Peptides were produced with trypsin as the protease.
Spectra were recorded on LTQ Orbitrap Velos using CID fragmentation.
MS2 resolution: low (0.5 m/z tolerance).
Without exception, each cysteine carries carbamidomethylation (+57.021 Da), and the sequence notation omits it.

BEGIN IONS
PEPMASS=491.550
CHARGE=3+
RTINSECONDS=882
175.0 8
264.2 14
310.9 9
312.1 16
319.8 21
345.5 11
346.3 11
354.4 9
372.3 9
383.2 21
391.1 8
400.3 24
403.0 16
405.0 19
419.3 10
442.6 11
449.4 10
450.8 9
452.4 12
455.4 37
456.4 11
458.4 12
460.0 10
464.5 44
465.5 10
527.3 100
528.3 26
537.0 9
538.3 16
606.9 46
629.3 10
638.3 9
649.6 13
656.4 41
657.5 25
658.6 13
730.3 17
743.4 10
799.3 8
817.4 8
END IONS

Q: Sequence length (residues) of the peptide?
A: Number of residues: 13.

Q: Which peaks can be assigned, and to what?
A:
ion	m/z
y1	175.0
y2	312.1
y3	383.2
y5	527.3
y5^2	264.2
y6	656.4
y7	743.4
y7^2	372.3
y10^2	538.3
y11^2	606.9
b5	629.3
b6	730.3
b7	817.4
y6-H2O	638.3
y6-H2O^2	319.8
b7-H2O	799.3
b7-H2O^2	400.3
b10-H2O^2	537.0
y5 isotope	528.3

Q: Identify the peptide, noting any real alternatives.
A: M[Oxidation]LHACTSEGSAHR, high, 99%

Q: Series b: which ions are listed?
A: b5, b6 and b7.

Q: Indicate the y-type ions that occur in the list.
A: y1, y2, y3, y5, y6, y7, y10 and y11.

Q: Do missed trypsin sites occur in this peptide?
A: None present.

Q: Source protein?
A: Hepatocyte growth factor activator serine protease (HGFAC, Q04756), residues 118 to 130.